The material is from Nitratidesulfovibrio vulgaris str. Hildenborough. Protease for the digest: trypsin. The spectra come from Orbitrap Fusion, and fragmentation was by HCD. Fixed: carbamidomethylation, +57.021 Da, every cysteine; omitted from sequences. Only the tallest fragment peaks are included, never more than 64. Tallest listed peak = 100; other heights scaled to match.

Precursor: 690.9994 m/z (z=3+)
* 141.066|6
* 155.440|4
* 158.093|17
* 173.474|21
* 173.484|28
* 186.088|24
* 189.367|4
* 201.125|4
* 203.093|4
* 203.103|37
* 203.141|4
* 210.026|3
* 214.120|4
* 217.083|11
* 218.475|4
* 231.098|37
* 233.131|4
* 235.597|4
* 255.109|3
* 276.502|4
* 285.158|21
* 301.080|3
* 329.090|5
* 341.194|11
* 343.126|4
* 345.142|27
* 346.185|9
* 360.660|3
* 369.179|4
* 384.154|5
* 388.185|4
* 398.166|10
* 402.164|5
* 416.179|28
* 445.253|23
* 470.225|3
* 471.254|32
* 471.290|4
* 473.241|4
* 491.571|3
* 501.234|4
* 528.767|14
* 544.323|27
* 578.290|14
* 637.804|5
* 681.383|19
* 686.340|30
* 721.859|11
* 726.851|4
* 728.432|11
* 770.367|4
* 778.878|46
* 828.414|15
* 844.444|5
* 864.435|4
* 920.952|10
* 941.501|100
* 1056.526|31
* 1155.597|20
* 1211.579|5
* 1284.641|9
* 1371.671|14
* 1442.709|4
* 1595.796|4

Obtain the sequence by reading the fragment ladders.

The precursor's neutral mass is 2069.976 Da, given m/z 690.9994 and charge 3+.

Starting from water plus a proton (19.018), the y series reads from the C-terminus:
y(n) 346.185: +327.167 = unidentified residues
y(n) 445.253: +99.068 = V
y(n) 544.323: +99.070 = V
y(n) 681.383: +137.060 = H
y(n) 844.444: +163.061 = Y
y(n) 941.501: +97.057 = P
y(n) 1056.526: +115.025 = D
y(n) 1155.597: +99.071 = V
y(n) 1284.641: +129.044 = E
y(n) 1371.671: +87.030 = S
y(n) 1442.709: +71.038 = A
From: last y ion; to: whole peptide (MH+); difference: 628.27 = unidentified residues

b ions in order from the N-terminus, measured from a proton (1.007):
b2 231.098: +230.091 = possibly E + T, or M + V (order not shown)
b3 345.142: +114.044 = N
b4 416.179: +71.037 = A

Given the precursor mass, the b ion at 416.179 and the y ion at 1442.709 break bonds that are 213.10 apart: possibly G + R, or N + V (order not shown)

Putting the steps together: (230.091 Da)NA(213.10 Da)ASEVDPYHVV(327.167 Da). This is not a full sequence.

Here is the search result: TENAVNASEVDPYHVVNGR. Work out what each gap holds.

230.091: TE, 230.090 by calculation
213.10: VN, 213.111 by calculation
327.167: NGR, 327.166 by calculation
Whole peptide: calculated 2069.977 Da, measured 2069.976.

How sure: very high, 99%
Fragment matches:
158.093  y1-NH3
186.088  int NA
203.103  a2
214.120  int VN
217.083  int SE
231.098  b2
285.158  int NAV
341.194  y6^2
345.142  b3
346.185  y3
388.185  a4
398.166  b4-H2O
402.164  int NASE
416.179  b4
445.253  y4
471.254  y8^2
528.767  y9^2
544.323  y5
681.383  y6
686.340  y12^2
721.859  y13^2
770.367  y14-NH3^2
778.878  y14^2
828.414  y15^2
844.444  y7
920.952  y17^2
941.501  y8
1056.526  y9
1155.597  y10
1284.641  y11
1371.671  y12
1442.709  y13